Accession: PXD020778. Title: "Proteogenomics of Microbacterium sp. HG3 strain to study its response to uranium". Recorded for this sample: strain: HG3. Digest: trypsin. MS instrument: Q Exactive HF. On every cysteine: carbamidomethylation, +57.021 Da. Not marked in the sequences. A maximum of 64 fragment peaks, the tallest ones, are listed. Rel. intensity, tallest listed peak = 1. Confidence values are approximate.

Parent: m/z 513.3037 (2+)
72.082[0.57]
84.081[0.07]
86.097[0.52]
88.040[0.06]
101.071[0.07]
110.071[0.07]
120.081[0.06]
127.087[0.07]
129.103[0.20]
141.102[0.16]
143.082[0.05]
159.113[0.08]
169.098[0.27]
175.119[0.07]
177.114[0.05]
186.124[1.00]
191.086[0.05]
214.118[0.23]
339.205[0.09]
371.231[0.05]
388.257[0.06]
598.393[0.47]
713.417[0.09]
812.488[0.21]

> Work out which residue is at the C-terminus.
Lysine, written K.

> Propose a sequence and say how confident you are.
NVVDPLQLK (very strong)

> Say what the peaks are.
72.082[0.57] Imm-V
84.081[0.07] Imm-K-NH3
86.097[0.52] Imm-L/I
88.040[0.06] Imm-D
101.071[0.07] Imm-Q
110.071[0.07] ?
120.081[0.06] ?
127.087[0.07] ?
129.103[0.20] y1-H2O
141.102[0.16] ?
143.082[0.05] ?
159.113[0.08] ?
169.098[0.27] ?
175.119[0.07] ?
177.114[0.05] ?
186.124[1.00] a2
191.086[0.05] ?
214.118[0.23] b2
339.205[0.09] internal PLQ
371.231[0.05] y3-NH3
388.257[0.06] y3
598.393[0.47] y5
713.417[0.09] y6
812.488[0.21] y7

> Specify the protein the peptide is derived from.
Transcription-repair-coupling factor (mfd, A0A147EPM4, Microbacterium testaceum), residues 501 to 509 (not unique: other genes encoding it, 1).

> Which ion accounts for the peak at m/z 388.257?
m/z 388.257 is identified as y3, representing the last 3 residues (QLK), charge 1+.

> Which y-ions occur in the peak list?
y3, y5, y6 and y7.